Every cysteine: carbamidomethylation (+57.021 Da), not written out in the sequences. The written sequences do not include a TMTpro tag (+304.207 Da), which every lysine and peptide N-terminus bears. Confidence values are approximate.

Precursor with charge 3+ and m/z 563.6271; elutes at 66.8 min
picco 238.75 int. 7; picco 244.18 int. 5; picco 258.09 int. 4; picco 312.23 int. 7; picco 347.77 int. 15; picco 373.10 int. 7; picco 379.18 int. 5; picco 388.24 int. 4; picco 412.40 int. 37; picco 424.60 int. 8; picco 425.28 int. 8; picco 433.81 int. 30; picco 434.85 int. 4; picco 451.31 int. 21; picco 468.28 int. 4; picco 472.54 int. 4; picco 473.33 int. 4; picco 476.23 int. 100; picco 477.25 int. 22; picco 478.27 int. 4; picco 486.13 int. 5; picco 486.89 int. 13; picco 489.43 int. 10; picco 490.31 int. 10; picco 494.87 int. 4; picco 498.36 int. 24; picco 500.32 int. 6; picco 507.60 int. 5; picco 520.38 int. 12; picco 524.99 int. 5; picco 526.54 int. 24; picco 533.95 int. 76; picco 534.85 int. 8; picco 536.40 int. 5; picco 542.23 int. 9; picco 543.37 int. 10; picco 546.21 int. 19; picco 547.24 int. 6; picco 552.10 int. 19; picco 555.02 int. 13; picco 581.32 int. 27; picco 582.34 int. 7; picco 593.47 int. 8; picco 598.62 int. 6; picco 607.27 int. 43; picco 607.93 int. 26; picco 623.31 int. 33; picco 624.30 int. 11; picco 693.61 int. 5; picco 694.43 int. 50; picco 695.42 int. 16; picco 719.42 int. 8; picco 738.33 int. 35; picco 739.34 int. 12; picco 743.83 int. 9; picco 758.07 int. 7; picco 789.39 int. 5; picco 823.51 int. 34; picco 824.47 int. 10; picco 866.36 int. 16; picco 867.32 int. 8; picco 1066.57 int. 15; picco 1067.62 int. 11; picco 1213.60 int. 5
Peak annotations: y_3 +GM[Oxidation]R at 379.18, y_4 +P at 476.23, y_4^2 at 238.75, y_5 +F at 623.31, y_5^2 at 312.23, y_6 +D at 738.33, y_7 +Q at 866.36, y_7^2 at 433.81, y_8^2 +E at 498.36, y_9^2 +L at 555.02, b_1 +Y at 468.28, b_2 +L at 581.32, b_3 +L at 694.43, b_3^2 at 347.77, b_4 +E at 823.51, b_4^2 at 412.40, b_6 +QD at 1066.57, b_6^2 at 533.95, b_7 +F at 1213.60, b_7^2 at 607.27, b_10^2 +PGM[Oxidation] at 758.07, y_8-H2O^2 at 489.43, y_9-NH3^2 or y_9-H2O^2 at 546.21, y_4+i at 477.25, b_2+i at 582.34, y_5+i at 624.30, b_3+i at 695.42, y_6+i at 739.34, b_4+i at 824.47, y_7+i at 867.32, b_6+i at 1067.62
Proposed peptide: YLLEQDFPGM[Oxidation]R [secure, 99%]
Mods: oxidation on M10; Formula: C70[13C]7H118N16[15N]2O22S; Calculated monoisotopic mass: 1687.8564 Da; Precursor error: +1.8 ppm; Share of listed intensity explained: 72%; Cleavages seen: 9 of 10; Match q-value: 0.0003; Neutral mass: 1687.859 Da

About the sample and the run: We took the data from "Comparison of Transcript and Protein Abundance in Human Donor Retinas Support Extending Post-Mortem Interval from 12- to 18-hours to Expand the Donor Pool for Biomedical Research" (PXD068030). The sample material stems from Homo sapiens. Recorded for this sample: material: retina (macular punch inferior to fovea); mixed in multiplex: post-mortem interval 12 h and 18 h, 7 donors; fraction: high pH fraction 23% acetonitrile. Proteins were subjected to digestion with trypsin. Acquisition details: instrument Orbitrap Eclipse, fragmentation CID. Fragments were measured at unit resolution, so match them within 0.5 m/z.